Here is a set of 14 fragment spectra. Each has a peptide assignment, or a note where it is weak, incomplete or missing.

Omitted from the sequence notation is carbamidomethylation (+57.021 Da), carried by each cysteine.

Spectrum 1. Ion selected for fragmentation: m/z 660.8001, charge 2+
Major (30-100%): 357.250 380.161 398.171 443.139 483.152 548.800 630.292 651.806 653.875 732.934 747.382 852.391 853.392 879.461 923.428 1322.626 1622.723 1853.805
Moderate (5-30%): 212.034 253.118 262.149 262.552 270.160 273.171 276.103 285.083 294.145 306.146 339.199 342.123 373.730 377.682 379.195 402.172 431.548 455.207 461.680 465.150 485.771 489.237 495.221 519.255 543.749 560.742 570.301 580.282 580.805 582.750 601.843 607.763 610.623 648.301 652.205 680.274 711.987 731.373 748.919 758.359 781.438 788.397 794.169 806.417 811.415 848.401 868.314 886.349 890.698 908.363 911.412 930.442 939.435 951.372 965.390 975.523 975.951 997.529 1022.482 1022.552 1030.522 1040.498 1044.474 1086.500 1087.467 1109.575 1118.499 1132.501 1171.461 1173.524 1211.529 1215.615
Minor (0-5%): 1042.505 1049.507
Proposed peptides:
- FSYAGFEM(+15.99)QPK	98%
Formula: C61H85N13O18S
Theoretical neutral mass: 1319.5856 Da
Backbone bonds with an ion: 6 of 10
Annotation:
380.161 b3-H2O
398.171 b3
519.255 y4
543.749 y9 2+
630.292 y5-H2O
648.301 y5
731.373 y6-CH4SO
788.397 y7-CH4SO
852.391 y7
923.428 y8
1086.500 y9
1173.524 y10

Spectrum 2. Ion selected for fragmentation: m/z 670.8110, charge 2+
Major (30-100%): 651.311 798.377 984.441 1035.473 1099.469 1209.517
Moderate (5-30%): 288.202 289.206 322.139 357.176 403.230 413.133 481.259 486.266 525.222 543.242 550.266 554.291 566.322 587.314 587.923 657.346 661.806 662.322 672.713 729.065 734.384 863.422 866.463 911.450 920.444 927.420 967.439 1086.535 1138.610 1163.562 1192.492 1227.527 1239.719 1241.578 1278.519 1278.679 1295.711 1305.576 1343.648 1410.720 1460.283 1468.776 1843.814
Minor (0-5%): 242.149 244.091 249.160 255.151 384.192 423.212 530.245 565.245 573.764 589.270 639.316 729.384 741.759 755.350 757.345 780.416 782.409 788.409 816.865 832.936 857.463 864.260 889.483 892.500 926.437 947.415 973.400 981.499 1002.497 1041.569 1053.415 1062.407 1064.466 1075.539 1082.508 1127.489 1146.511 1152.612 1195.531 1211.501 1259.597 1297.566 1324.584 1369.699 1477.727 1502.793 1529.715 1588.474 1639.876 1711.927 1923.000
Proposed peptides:
- LQDGEFTM(+15.99)DLR	99%
Formula: C56H89N15O21S
Theoretical neutral mass: 1339.6078 Da
Backbone bonds with an ion: 9 of 10
Annotation:
242.149 b2
288.202 y2
357.176 b3
403.230 y3
486.266 y4-CH4SO
543.242 b5
550.266 y4
587.314 y5-CH4SO
651.311 y5
661.806 prec-H2O 2+
734.384 y6-CH4SO
798.377 y6
863.422 y7-CH4SO
920.444 y8-CH4SO
927.420 y7
984.441 y8
1035.473 y9-CH4SO
1053.415 b9
1099.469 y9
1209.517 y10-H2O
1227.527 y10

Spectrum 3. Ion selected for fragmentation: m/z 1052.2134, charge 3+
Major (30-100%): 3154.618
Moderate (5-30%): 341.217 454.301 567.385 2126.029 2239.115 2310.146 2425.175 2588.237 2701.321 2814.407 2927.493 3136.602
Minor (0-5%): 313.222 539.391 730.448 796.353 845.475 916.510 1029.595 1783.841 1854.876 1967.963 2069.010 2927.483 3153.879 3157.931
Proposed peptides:
- NLLILYDAIGTLADSVGHHLNKPEYIQM(+15.99)	75%
- NLLILYDAIGTLADSVGHHLNKP(+15.99)EYIQM	10%
Annotation, assuming the first:
313.222 a3
341.217 b3
454.301 b4
539.391 a5
567.385 b5
730.448 b6
796.353 y6
845.475 b7
916.510 b8
1029.595 b9
1783.841 y15
1854.876 y16
1967.963 y17
2069.010 y18
2126.029 y19
2239.115 y20
2310.146 y21
2425.175 y22
2588.237 y23
2701.321 y24
2814.407 y25
2927.493 y26
3154.618 prec

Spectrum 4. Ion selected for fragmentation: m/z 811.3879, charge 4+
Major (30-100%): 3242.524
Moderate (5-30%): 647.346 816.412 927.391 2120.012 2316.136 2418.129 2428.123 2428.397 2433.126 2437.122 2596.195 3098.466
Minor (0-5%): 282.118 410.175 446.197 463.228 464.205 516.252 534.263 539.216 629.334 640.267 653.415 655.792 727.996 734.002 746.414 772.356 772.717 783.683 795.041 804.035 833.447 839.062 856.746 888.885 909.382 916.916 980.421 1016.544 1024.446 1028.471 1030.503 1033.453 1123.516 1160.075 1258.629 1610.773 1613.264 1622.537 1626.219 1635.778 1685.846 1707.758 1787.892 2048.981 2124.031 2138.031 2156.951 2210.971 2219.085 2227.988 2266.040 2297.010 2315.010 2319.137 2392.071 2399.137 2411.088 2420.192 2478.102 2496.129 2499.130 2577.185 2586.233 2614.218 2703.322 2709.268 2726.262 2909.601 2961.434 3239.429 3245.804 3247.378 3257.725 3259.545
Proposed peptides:
- SGHQETWTPVADFTHHSHTAS(-18.01)LSVLASNSR	55%
- SGHQETWTPVADFTHHSHT(-18.01)ASLSVLASNSR	15%
- SGHQETWTPVADFTHHS(-18.01)HTASLSVLASNSR	10%
- other	20%
Annotation, assuming the first:
282.118 b3
410.175 b4
446.197 y4-NH3
463.228 y4
464.205 b8 2+
516.252 y5-H2O
534.263 y5
539.216 b5
629.334 y6-H2O
640.267 b6
647.346 y6
746.414 y7
772.717 y22 3+
804.035 b22 3+
816.412 y8-NH3
833.447 y8
909.382 b8-H2O
927.391 b8
1024.446 b9
1028.471 b18 2+
1123.516 b10
1685.846 y16
2048.981 y19
2120.012 y20
2156.951 b19
2210.971 b20-NH3
2219.085 y21
2227.988 b20
2297.010 b21
2316.136 y22
2392.071 b22-H2O
2586.233 y24-NH3
2596.195 b24
2709.268 b25
2961.434 y27
3098.466 y28
3242.524 prec

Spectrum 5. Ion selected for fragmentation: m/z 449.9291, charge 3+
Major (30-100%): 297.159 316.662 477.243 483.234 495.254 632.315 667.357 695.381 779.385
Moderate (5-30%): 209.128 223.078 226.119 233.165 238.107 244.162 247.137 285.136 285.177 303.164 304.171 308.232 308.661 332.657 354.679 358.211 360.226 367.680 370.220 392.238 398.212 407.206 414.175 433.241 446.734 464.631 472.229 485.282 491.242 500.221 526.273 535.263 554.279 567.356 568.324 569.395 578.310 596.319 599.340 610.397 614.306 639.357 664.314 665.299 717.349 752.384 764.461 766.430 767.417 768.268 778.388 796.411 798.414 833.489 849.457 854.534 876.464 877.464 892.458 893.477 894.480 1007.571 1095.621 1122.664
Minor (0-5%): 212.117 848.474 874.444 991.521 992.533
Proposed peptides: not identified

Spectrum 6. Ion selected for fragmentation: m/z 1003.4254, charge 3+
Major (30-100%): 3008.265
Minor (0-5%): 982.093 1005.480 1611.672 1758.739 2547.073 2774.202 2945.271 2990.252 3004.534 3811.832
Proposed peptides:
- SM(+15.99)GAVGEGFHNYHHAFPYDYSASEYR	60%
- other	40%
Annotation:
982.093 prec-CH4SO 3+
1611.672 b15
1758.739 b16
2547.073 y21
2774.202 y24
3008.265 prec

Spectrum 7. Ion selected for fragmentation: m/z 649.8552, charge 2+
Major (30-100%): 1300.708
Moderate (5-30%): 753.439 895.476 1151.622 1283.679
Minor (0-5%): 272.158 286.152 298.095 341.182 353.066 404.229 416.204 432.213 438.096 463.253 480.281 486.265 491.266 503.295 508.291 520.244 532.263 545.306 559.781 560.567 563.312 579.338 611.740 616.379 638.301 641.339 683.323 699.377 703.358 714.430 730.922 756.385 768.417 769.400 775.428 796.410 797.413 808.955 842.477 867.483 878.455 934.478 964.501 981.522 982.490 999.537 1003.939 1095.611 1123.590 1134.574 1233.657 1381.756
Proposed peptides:
- FGLNNHLVWAK	99%
Formula: C62H91N17O14
Theoretical neutral mass: 1297.6931 Da
Backbone bonds with an ion: 7 of 10
Annotation:
404.229 y3
486.265 y4-NH3
491.266 y8 2+
503.295 y4
616.379 y5
641.339 prec-NH3 2+
683.323 b6
753.439 y6
768.417 a7
796.410 b7
867.483 y7
878.455 b8-NH3
895.476 b8
964.501 y8-NH3
981.522 y8
1134.574 b10-H2O
1151.622 y10

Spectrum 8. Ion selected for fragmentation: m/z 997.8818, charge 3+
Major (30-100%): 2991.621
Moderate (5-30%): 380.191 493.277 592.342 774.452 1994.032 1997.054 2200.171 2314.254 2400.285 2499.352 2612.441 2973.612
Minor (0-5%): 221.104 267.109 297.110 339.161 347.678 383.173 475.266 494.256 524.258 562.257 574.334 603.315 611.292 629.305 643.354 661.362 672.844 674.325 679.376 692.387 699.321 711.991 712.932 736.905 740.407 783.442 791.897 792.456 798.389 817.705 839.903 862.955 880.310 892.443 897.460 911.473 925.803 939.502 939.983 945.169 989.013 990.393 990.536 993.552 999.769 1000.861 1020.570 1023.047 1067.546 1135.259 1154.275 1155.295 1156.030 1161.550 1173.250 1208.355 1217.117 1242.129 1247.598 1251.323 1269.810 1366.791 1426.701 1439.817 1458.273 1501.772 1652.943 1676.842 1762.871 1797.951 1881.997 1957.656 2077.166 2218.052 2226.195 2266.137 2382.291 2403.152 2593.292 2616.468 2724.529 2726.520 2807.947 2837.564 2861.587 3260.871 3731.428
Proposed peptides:
- EHLLVSIPLLISHLEAESIVVHTYAAH	90%
Formula: C138H219N35O39
Theoretical neutral mass: 2990.6229 Da
Backbone bonds with an ion: 12 of 26
Annotation:
267.109 b2
380.191 b3
475.266 b4-H2O
493.277 b4
562.257 y5
574.334 b5-H2O
592.342 b5
661.362 b6-H2O
679.376 b6
699.321 y6
774.452 b7-H2O
792.456 b7
798.389 y7
897.460 y8
1426.701 y13
1676.842 y15
2077.166 b19-H2O
2200.171 y20
2382.291 y22-H2O
2400.285 y22
2499.352 y23
2612.441 y24
2991.621 prec

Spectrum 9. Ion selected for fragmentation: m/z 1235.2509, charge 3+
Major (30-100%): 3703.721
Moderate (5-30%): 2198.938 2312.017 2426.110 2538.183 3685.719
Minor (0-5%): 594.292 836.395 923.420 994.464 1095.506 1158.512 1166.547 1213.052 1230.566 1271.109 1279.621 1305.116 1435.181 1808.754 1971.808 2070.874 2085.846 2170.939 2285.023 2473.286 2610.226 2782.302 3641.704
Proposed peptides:
- CQFSLAQECLHHAQ(-17.03)DYGGLLLLATASGNASM(+15.99)VNK	30%
- other	70%
Annotation:
594.292 y5
836.395 y8
923.420 y9
994.464 y10
1095.506 y11
1166.547 y12
1213.052 b21 2+
1279.621 y13
1305.116 b23 2+
1435.181 y27 2+
1808.754 b15
1971.808 b16
2085.846 b18
2170.939 a19
2198.938 b19
2312.017 b20
2538.183 b22
3703.721 prec

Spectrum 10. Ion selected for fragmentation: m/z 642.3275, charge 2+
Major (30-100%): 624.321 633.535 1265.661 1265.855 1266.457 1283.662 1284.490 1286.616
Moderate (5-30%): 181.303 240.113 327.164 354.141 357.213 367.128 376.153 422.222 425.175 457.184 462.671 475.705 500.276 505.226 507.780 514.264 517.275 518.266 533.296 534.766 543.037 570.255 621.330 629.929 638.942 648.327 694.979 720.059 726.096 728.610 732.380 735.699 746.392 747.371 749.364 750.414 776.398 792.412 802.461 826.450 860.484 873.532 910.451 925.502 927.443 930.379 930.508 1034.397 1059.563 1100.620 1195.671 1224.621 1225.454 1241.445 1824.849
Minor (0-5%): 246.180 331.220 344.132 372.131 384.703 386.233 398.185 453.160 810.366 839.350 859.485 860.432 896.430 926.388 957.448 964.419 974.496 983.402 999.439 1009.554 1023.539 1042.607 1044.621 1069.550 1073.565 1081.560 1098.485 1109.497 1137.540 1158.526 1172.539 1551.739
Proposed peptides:
- SHEAIVLAACGR	30%
- other	70%
Annotation:
354.141 b3
425.175 b4
746.392 y7
750.414 b7
859.485 y8
930.508 y9
1059.563 y10

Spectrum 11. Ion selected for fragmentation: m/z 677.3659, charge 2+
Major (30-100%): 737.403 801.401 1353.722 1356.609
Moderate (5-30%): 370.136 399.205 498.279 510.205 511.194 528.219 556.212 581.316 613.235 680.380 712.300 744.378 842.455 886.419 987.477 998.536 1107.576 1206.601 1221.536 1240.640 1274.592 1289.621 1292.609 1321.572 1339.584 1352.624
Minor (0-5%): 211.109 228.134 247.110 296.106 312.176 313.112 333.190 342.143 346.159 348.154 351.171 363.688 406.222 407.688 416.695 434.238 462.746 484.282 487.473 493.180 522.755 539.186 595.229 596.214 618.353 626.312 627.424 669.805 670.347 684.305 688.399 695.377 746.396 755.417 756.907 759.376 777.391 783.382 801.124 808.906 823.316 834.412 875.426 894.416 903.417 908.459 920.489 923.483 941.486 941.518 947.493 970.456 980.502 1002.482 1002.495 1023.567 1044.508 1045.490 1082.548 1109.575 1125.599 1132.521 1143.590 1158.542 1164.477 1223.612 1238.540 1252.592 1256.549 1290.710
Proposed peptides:
- INQGVSHALTWK	90%
Formula: C61H96N18O17
Theoretical neutral mass: 1352.7201 Da
Backbone bonds with an ion: 9 of 11
Annotation:
211.109 b2-NH3
228.134 b2
333.190 y2
434.238 y3
462.746 y8-NH3 2+
618.353 y5
737.403 y6-H2O
755.417 y6
842.455 y7
920.489 b9
941.518 y8
998.536 y9
1109.575 y10-NH3
1223.612 y11-NH3
1240.640 y11
1353.722 prec

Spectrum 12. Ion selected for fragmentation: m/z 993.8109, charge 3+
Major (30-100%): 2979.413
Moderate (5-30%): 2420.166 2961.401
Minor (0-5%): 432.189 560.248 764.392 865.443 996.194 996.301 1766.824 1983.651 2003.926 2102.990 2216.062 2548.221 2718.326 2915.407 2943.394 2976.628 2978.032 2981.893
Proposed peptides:
- CTGLQGFLVFHSFGGGTGSGFTSLLM(+15.99)ER	90%
Formula: C132H199N35O40S2
Theoretical neutral mass: 2978.4055 Da
Backbone bonds with an ion: 8 of 27
Annotation:
432.189 b4
560.248 b5
764.392 y6
865.443 y7
1766.824 b17
2003.926 y19
2102.990 y20
2420.166 y23
2548.221 y24
2718.326 y26
2979.413 prec

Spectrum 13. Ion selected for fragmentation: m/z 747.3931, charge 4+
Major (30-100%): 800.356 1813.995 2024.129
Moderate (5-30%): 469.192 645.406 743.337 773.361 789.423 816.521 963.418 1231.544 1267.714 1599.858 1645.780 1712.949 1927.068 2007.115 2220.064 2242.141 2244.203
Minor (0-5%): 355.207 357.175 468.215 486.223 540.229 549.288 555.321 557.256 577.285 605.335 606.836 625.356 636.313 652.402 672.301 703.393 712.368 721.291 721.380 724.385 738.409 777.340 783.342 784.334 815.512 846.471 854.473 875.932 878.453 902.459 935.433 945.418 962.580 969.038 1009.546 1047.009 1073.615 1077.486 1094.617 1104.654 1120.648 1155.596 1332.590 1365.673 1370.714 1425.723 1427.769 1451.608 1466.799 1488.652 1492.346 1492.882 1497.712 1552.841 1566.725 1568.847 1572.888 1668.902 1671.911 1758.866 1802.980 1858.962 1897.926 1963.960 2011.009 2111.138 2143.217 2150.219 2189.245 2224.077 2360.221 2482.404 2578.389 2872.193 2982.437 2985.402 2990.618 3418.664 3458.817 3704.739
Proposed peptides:
- QDLEAWGYPITLQVYHGLLSFTVHAK	99%
Formula: C141H208N34O38
Theoretical neutral mass: 2985.5389 Da
Backbone bonds with an ion: 14 of 25
Annotation:
355.207 y3
357.175 b3
468.215 b4-H2O
469.192 b4-NH3
486.223 b4
540.229 b5-NH3
555.321 y5
557.256 b5
605.335 y11 2+
652.402 int PITLQV
743.337 b6
783.342 b7-NH3
789.423 y7
800.356 b7
945.418 b8-H2O
963.418 b8
1497.712 b13-H2O
1599.858 y14
1712.949 y15
1813.995 y16
1897.926 b16-NH3
1927.068 y17
2007.115 y18-NH3
2024.129 y18
2244.203 y20

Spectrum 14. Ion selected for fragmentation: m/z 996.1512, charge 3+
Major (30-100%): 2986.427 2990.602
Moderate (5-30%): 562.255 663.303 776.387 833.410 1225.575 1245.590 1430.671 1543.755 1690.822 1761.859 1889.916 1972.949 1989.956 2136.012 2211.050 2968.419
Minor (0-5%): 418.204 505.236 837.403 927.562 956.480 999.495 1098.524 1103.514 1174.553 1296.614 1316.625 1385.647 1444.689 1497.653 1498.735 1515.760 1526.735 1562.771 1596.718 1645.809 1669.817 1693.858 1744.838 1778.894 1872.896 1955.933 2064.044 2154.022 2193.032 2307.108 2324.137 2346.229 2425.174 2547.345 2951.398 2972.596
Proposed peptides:
- NTLHLDYVM(+15.99)AAANLFAQTYGLTGSQDR	99%
Formula: C130H200N36O43S
Theoretical neutral mass: 2985.4291 Da
Backbone bonds with an ion: 16 of 26
Annotation:
418.204 y3
505.236 y4
562.255 y5
663.303 y6
776.387 y7
833.410 y8
837.403 b15-NH3 2+
956.480 b8
1103.514 b9
1174.553 b10
1225.575 y11
1245.590 b11
1296.614 y12
1316.625 b12
1430.671 b13
1515.760 a14
1526.735 b14-NH3
1543.755 b14
1690.822 b15
1744.838 b16-NH3
1761.859 b16
1872.896 b17-NH3
1889.916 b17
1972.949 b18-H2O
2136.012 b19-H2O
2154.022 b19
2193.032 b20-H2O
2211.050 b20
2307.108 b21-NH3
2324.137 b21
2425.174 b22
2986.427 prec

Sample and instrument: The sample material stems from Mus musculus. Proteolysis: trypsin. Measured on timsTOF Pro. Fragment m/z values are singly charged equivalents where a charge could be assigned, and as recorded otherwise.